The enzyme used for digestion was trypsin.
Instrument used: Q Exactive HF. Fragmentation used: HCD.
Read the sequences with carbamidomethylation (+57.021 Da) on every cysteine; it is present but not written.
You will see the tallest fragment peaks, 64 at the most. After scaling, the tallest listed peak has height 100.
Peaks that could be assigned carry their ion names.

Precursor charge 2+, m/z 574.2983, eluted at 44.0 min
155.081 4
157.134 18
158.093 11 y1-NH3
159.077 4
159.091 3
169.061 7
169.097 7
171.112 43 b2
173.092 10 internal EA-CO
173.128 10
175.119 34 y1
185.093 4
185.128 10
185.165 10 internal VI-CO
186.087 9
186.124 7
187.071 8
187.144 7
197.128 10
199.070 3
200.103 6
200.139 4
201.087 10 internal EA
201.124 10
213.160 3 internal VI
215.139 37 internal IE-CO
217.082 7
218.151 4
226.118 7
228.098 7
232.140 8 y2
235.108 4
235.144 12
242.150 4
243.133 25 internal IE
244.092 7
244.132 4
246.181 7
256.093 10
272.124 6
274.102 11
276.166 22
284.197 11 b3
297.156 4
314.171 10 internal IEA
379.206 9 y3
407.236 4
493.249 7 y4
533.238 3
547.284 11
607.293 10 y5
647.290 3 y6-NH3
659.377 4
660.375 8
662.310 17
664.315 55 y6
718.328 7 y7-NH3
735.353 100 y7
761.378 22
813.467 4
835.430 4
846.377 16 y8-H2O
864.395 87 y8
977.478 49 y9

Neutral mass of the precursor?
In daltons, 1146.582, from (m/z − 1.00728) × 2.

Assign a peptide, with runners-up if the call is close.
AVIEAGNNFGR
Probability correct: 0.99

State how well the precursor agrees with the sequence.
By calculation the m/z is 574.2964, which means an error of +3.4 ppm.

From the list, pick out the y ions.
y1, y2, y3, y4, y5, y6, y7, y8 and y9.